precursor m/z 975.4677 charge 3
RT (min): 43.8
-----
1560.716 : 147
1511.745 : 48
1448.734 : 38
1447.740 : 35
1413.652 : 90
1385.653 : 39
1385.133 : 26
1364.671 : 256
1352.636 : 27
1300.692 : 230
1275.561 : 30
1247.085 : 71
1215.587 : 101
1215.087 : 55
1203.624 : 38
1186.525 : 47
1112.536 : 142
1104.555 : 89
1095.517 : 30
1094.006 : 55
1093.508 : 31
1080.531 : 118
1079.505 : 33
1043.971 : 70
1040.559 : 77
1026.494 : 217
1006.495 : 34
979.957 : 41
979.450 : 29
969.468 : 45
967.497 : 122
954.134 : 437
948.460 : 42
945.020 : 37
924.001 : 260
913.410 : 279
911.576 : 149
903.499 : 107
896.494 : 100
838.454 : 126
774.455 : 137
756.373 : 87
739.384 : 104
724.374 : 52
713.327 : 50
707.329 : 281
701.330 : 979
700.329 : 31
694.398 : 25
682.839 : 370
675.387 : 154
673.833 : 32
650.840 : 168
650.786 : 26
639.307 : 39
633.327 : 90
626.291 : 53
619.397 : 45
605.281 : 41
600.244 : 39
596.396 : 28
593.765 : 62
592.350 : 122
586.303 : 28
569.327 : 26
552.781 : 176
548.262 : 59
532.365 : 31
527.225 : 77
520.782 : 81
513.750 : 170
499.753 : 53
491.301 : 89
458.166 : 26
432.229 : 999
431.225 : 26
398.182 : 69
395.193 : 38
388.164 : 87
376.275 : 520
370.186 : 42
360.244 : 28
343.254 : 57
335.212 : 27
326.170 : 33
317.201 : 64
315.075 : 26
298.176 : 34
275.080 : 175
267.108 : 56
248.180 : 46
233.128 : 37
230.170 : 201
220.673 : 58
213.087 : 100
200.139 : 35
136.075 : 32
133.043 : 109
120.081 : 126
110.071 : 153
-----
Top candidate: [+229.1629]-SDPGDPDIC[+57.0215]NLFPYHEVM[+15.9949]TDK[+229.1629]
Posterior probability: 0.99
Alternatives: none found
PTMs: a TMT 6/10/11-plex tag on the N-terminus, carbamidomethylation on C9, oxidation on M18 and a TMT 6/10/11-plex tag on K21
Monoisotopic mass: 2923.3774 Da
Mass error: +1.3 ppm
Bonds covered: 16 of 20
Measured neutral mass: 2923.381 Da
What each peak is: 110.071: H immonium | 120.081: F immonium | 133.043: C(cam) immonium | 136.075: Y immonium | 213.087: int DP | 230.170: intact tag | 267.108: int HE | 275.080: int C[+57.0215]N | 317.201: b1 | 326.170: int PDI | 376.275: y1 | 388.164: int IC[+57.0215]N | 398.182: int PYH | 432.229: b2 | 491.301: y2 | 520.782: y7-CH4SO++ | 527.225: int PYHE | 552.781: y7++ | 586.303: b4 | 592.350: y3 | 600.244: int PDIC[+57.0215]N | 626.291: int PYHEV | 650.840: y9-CH4SO++ | 673.833: y9-H2O++ | 675.387: y4-CH4SO | 682.839: y9++ | 701.330: b5 | 713.327: int PDIC[+57.0215]NL | 724.374: y10-CH4SO++ | 739.384: y4 | 756.373: y10++ | 774.455: y5-CH4SO | 838.454: y5 | 903.499: y6-CH4SO | 913.410: b7 | 954.134: parent-CH4SO+++ | 967.497: y6 | 969.468: parent-H2O+++ | 979.450: b15++ | 979.957: b15++ 13C | 1006.495: y14++ | 1026.494: b8 | 1040.559: y7-CH4SO | 1043.971: b16++ | 1080.531: y16-CH4SO++ | 1093.508: b17++ | 1094.006: b17++ 13C | 1104.555: y7 | 1112.536: y16++ | 1186.525: b9 | 1203.624: y8-CH4SO | 1215.087: y19-CH4SO++ | 1215.587: y19-CH4SO++ 13C | 1247.085: y19++ | 1364.671: y9 | 1385.653: a11 | 1413.652: b11 | 1447.740: y10-CH4SO | 1448.734: y10-CH4SO 13C | 1511.745: y10 | 1560.716: b12

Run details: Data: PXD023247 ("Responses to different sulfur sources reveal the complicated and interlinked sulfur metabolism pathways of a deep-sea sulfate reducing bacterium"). The sample was sourced from Oceanidesulfovibrio marinus. Sample details: run type: fraction series; strain: CS1; material: cells. The proteins underwent trypsin digestion. Setup: Q Exactive Plus, HCD.